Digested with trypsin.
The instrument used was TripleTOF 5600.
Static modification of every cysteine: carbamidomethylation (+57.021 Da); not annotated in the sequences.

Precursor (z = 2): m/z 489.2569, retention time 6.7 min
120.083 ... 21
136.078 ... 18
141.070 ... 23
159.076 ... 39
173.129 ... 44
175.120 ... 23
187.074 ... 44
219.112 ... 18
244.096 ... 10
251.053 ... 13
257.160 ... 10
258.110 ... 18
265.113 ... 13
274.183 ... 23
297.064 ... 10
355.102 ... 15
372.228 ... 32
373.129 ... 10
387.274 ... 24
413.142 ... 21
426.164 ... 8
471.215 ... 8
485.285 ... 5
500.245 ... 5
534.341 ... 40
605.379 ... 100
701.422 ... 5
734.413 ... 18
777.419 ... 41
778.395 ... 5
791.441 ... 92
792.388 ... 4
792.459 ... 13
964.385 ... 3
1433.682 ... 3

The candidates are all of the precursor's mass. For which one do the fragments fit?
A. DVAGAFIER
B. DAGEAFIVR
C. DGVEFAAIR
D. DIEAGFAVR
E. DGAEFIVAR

B = DAGEAFIVR.

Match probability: 0.99
Interpreted peaks: {"y5": 605.379, "y7": 791.441, "b2": 187.074, "y4": 534.341, "a2": 159.076, "y3": 387.274, "y2": 274.183, "y1": 175.120, "imm F": 120.083, "int(AGE)": 258.110, "y6": 734.413, "int(AF)": 219.112, "b3": 244.096, "y2-NH3": 257.160, "b4": 373.129, "b5-H2O": 426.164}